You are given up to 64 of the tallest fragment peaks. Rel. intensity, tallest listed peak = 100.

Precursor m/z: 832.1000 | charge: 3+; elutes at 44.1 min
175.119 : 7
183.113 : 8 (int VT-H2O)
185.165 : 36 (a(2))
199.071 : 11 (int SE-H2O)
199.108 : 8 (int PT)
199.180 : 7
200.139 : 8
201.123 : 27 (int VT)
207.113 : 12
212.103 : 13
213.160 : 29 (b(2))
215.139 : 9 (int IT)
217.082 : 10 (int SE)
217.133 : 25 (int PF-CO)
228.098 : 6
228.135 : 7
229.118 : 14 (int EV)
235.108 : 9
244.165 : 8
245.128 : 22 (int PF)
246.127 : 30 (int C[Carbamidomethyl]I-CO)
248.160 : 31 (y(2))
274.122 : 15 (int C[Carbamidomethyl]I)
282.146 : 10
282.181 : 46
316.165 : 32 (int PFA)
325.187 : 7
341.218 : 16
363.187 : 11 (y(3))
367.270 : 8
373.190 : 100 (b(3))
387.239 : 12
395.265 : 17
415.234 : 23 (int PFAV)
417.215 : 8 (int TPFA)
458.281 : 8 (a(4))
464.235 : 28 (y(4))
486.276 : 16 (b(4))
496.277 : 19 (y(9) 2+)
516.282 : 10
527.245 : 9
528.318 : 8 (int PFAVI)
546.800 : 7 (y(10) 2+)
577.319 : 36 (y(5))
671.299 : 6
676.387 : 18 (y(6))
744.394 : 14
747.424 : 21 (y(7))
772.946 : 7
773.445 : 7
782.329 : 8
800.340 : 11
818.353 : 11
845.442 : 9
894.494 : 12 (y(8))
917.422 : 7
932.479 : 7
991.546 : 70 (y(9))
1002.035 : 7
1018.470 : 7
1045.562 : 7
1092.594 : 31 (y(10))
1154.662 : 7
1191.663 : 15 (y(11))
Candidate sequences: {"LVC[Carbamidomethyl]IPTTSGTGSEVTPFAVITDTK": "99%"}
Monoisotopic mass: 2493.2673 Da
Mass error: +4.4 ppm
Explained intensity: 69%
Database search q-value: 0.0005
Order not shown by the fragments: L1-V2, P5-E13, T23-K24

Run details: The sample was digested using trypsin. The measurements used Q Exactive as the mass spectrometer and HCD for fragmentation.